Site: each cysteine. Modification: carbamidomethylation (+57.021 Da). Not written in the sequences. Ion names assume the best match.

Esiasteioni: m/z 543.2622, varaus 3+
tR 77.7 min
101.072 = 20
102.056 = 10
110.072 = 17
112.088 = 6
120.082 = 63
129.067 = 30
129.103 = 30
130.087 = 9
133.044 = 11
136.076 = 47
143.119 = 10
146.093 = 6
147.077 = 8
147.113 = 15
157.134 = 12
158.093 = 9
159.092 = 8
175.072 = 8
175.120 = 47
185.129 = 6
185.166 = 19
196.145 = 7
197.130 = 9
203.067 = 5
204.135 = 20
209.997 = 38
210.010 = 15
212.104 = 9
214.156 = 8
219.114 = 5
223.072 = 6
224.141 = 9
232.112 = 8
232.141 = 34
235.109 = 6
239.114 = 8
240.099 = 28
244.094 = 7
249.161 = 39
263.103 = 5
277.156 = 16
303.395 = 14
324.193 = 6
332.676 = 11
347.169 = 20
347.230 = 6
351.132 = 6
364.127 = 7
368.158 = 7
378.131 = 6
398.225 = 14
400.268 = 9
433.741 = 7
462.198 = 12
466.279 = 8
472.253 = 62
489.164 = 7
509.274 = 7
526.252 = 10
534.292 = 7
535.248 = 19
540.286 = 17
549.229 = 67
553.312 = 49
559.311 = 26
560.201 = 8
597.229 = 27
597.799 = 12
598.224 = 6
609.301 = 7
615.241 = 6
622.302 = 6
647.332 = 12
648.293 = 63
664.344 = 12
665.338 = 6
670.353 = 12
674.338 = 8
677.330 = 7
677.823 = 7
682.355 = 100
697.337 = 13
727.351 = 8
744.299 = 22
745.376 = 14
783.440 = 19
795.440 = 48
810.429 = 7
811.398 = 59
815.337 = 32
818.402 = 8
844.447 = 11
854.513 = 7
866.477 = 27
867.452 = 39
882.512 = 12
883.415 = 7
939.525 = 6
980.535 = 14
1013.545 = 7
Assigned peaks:
- 175.120: y1 +R
- 466.279: y3 +YK
- 553.312: y4 +S
- 277.156: y4++
- 682.355: y5 +E
- 795.440: y6 +I
- 398.225: y6++
- 866.477: y7 +A
- 433.741: y7++
- 1013.545: y8 +F
- 622.302: y10++ +DD
- 615.241: b5
- 158.093: y1-NH3
- 664.344: y5-H2O
- 332.676: y5-H2O++
- 677.330: y11-H2O++
- 677.823: y11-NH3++
- 239.114: b2-H2O
- 240.099: b2-NH3
- 368.158: b3-NH3
- 597.229: b5-H2O
- 744.299: b6-H2O
- 815.337: b7-H2O
- 101.072: a1
- 378.131: internal DDF
- 102.056: immonium E
- 112.088: immonium R-NH3
- 120.082: immonium F
- 136.076: immonium Y
Peptide: QQQDDFAIESYKR
Confidence in the match: 99%
Modifications: none
Chemical formula: C70H106N20O25
Theoretical neutral mass: 1626.7638 Da
Mass error: +0.6 ppm
Share of listed intensity explained: 38%
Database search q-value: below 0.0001
Protein match: Acetyl-CoA acetyltransferase 1, isoform A (Acat1, Q9W3N9)
Residues: 192-204
Taxon: Drosophila melanogaster
Measured neutral mass: 1626.765 Da

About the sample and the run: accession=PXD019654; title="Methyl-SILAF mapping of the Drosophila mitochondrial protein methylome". In terms of species, the sample is from Drosophila melanogaster. Cleavage enzyme: trypsin. The method of fragmentation was HCD.